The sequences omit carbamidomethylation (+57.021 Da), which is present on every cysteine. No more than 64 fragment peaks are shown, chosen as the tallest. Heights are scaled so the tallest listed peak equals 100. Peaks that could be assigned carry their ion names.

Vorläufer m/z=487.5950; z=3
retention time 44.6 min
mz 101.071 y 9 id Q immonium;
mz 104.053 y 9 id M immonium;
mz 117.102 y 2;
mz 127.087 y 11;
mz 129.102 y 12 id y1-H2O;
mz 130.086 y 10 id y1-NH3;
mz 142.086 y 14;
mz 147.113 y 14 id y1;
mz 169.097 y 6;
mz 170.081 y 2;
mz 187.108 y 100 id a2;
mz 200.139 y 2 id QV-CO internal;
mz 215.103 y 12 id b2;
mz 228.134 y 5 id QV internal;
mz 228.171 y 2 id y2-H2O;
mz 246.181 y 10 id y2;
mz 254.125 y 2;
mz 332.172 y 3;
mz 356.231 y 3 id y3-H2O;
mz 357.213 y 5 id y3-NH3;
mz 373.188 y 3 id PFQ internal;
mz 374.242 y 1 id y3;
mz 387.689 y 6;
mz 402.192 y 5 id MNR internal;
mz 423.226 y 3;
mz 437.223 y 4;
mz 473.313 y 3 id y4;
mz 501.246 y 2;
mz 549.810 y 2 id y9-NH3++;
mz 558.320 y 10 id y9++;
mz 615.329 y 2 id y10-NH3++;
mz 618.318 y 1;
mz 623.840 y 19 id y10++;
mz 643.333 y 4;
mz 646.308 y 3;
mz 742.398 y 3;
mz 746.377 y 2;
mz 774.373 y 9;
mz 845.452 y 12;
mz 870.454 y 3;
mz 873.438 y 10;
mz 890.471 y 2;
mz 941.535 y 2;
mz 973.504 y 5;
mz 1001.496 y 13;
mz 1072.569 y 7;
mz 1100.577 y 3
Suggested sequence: DVMNRPFQVQVK
Confidence in the match: very strong
Backbone bonds with an ion: 6 of 11
Source protein: Bile acid-CoA:amino acid N-acyltransferase (BAAT, Q14032)
Taxon: Homo sapiens
Neutral mass: 1459.763 Da

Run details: The sample derives from Homo sapiens. The sample: material: liver tissue; method: LC-MS/MS, Q Exactive HF. Cleavage enzyme: trypsin. Frag. method: HCD.